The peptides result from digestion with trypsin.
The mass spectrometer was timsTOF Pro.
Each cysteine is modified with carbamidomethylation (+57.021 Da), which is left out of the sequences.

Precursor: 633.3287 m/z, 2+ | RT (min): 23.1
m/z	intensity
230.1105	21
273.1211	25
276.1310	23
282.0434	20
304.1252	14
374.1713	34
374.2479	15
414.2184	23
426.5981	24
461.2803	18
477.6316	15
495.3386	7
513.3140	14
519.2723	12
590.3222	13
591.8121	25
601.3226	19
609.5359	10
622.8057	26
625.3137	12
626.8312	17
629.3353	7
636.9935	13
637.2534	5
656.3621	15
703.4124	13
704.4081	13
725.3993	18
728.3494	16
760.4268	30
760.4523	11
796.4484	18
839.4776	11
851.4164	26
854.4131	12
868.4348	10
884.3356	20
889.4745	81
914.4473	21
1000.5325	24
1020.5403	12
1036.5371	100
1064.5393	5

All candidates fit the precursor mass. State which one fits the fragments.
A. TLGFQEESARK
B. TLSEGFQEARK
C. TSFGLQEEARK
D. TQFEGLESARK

Which one? D, TQFEGLESARK.

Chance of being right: 0.99
What each peak is:
| m/z | ion |
|---|---|
| 230.1105 | b2 |
| 374.2479 | y3 |
| 461.2803 | y4 |
| 590.3222 | y5 |
| 703.4124 | y6 |
| 760.4268 | y7 |
| 889.4745 | y8 |
| 1036.5371 | y9 |